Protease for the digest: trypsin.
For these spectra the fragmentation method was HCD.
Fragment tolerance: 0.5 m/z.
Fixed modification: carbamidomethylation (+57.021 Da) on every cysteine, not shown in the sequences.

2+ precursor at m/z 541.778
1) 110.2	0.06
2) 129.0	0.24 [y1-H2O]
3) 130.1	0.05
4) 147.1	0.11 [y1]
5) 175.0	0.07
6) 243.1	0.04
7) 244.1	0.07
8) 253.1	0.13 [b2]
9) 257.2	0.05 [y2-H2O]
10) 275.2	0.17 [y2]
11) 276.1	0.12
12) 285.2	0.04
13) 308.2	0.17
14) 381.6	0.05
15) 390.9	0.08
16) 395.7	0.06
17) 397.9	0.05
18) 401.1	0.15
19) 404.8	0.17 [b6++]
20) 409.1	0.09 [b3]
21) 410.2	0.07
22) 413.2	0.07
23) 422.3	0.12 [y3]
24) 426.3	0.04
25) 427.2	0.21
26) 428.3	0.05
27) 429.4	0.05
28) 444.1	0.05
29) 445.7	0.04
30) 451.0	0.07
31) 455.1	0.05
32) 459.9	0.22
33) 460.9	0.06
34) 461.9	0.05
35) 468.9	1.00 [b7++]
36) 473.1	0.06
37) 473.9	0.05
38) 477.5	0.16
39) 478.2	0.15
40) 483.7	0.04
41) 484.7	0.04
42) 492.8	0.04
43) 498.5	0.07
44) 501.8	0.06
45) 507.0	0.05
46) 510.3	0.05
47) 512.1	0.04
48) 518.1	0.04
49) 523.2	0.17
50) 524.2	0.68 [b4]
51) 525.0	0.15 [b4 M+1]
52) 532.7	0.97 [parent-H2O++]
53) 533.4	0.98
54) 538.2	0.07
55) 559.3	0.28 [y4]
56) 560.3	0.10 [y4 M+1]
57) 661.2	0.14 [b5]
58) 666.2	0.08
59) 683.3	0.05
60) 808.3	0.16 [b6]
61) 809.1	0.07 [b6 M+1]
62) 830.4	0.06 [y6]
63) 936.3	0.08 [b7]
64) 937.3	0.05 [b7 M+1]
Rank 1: HDRDHFKK (confidence 99%)
PTMs: none | Molecular formula: C47H71N17O13 | Cleavages seen: 6 of 7 | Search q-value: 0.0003 | Order not fixed by the main ion series: H1-D2